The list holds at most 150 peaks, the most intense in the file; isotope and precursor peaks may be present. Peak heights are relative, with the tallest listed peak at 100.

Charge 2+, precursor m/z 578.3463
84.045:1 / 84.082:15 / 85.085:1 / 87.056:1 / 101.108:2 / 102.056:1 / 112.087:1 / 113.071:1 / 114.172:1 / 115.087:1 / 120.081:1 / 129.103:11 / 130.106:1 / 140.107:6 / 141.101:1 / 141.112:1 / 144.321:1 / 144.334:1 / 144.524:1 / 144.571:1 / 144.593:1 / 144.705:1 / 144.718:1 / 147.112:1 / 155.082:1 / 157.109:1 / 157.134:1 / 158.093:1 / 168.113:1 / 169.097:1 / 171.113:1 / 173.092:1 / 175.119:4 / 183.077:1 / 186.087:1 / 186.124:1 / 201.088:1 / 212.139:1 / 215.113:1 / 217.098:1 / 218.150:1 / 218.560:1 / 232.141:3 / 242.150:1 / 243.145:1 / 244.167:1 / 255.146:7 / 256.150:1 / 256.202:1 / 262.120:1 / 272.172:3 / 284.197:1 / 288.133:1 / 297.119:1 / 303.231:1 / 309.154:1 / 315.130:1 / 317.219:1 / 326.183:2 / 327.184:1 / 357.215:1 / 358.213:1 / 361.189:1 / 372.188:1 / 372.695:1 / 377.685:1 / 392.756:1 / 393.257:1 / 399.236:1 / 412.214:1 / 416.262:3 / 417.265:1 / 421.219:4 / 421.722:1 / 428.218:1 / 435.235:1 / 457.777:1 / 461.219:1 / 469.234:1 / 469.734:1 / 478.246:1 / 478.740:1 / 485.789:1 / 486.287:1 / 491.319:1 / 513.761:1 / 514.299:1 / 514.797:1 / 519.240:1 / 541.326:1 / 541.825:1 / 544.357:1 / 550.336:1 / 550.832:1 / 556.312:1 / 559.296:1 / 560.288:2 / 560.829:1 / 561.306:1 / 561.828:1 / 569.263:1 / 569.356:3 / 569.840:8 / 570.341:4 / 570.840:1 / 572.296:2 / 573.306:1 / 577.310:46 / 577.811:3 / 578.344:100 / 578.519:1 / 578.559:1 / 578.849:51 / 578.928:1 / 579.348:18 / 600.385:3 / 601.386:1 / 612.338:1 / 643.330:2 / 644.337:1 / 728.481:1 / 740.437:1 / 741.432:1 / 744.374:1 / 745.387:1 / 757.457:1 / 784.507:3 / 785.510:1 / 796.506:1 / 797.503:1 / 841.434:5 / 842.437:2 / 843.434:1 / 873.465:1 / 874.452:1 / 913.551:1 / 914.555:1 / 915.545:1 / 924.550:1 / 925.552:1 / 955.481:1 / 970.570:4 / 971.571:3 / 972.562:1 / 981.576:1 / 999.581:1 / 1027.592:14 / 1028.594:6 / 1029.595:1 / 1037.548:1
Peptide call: AAQTK[Propionyl]LAK[Propionyl]GR, 90%
PTMs: propionylation on K5 and propionylation on K8; Elemental formula: C50H90N16O15; Precursor mass error: +0.8 ppm; Explained intensity: 51%; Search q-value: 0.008; Protein: Cilia- and flagella-associated protein 99 (CFAP99, D6REC4); Protein positions: 422-431; Organism: Homo sapiens; Precursor neutral mass: 1154.678 Da; Residues whose order the peaks leave open: A1-T4, L6-A7
Fragment assignments: Imm-Q-NH3 at 84.045, Imm-R-NH3 at 112.087, a2 at 115.087, y1-H2O at 157.109, y1-NH3 at 158.093, y1 at 175.119, y2-NH3 at 215.113, y2 at 232.141, a3 at 243.145, b4 at 372.188, y6++ at 392.756, y6++ 13C at 393.257, y3-NH3 at 399.236, y3 at 416.262, y3 13C at 417.265, b5 at 556.312, precursor-NH3++ at 569.840, precursor-NH3++ 13C at 570.341, precursor-NH3++ 13C2 at 570.840, precursor++ at 578.344, precursor++ 13C at 578.849, precursor++ 13C2 at 579.348, y5 at 600.385, y5 13C at 601.386, b7 at 740.437, y6 at 784.507, y6 13C at 785.510, b8 at 924.550, b8 13C at 925.552, b9 at 981.576

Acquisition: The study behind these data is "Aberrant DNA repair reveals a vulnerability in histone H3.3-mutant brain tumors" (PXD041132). The sample originates from Homo sapiens. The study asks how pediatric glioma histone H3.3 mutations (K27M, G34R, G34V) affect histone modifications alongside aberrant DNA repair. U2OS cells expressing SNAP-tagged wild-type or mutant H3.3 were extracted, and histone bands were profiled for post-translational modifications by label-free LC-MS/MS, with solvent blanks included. Conditions of this sample: strain: U2OS; material: cells (histone gel bands from total extract). Protein cleavage by trypsin. For these measurements the instrument was Q Exactive HF and fragmentation was done by HCD.